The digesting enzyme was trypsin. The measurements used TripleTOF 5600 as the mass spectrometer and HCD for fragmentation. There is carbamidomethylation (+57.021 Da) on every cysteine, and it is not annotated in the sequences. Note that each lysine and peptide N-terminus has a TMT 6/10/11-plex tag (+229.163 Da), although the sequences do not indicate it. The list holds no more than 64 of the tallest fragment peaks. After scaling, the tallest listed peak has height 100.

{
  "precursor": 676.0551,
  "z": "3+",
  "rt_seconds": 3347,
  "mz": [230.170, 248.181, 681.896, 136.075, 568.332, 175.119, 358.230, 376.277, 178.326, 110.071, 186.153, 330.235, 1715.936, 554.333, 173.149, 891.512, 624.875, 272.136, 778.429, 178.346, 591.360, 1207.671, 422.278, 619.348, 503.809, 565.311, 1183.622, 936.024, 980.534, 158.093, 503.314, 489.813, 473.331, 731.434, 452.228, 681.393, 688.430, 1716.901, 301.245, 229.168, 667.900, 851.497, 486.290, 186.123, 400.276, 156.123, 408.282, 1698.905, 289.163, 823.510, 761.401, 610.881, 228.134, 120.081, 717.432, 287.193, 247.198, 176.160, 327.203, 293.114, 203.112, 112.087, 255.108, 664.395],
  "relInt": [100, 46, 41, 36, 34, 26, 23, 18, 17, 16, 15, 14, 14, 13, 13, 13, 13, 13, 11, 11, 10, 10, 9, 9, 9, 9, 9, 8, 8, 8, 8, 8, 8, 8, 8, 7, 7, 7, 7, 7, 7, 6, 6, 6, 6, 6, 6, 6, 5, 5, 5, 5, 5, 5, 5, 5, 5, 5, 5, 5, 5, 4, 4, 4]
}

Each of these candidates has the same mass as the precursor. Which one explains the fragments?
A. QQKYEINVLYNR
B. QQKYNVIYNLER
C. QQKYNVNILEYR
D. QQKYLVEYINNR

Answer: A
Tally of matched b and y ions: 15 for A, 6 for B, 6 for C and 7 for D.

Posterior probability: 99%
Peak assignments: 112.087 [R-NH3 immonium]; 136.075 [Y immonium]; 158.093 [y_1-NH3]; 175.119 [y_1]; 230.170 [cleaved tag]; 272.136 [y_2-NH3]; 289.163 [y_2]; 327.203 [internal-INV]; 330.235 [a_1]; 358.230 [b_1]; 422.278 [b_3++]; 452.228 [y_3]; 486.290 [b_2]; 503.809 [b_4++]; 565.311 [y_4]; 568.332 [b_5++]; 624.875 [b_6++]; 681.896 [b_7++]; 731.434 [b_8++]; 761.401 [y_6-NH3]; 778.429 [y_6]; 891.512 [y_7]; 1183.622 [y_9]